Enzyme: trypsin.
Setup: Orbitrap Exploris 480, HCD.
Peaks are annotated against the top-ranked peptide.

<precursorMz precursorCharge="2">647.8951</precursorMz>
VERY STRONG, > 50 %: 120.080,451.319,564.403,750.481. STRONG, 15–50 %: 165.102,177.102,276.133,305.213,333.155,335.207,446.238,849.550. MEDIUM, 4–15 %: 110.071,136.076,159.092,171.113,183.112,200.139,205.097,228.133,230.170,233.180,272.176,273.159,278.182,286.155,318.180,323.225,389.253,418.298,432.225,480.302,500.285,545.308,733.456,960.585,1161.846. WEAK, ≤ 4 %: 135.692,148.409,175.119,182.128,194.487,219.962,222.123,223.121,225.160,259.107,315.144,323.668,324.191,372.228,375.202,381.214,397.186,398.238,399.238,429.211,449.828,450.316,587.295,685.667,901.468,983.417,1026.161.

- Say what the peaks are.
  451.32 → y1
564.40 → y2
750.48 → y3
849.55 → y4
171.11 → b2
318.18 → b3
446.24 → b4
545.31 → b5
733.46 → y3-NH3
960.59 → y5-NH3
429.21 → b4-NH3
177.10 → internal GF-CO
200.14 → internal QV-CO
205.10 → internal GF
228.13 → internal QV
276.13 → internal FQ
286.16 → internal VW
333.16 → internal GFQ
375.20 → internal FQV
399.24 → internal VWL
432.23 → internal GFQV
120.08 → Imm-F
159.09 → Imm-W
305.21 → whole tag

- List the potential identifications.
  LGFQVWLK[TMTpro]
Match probability: 0.99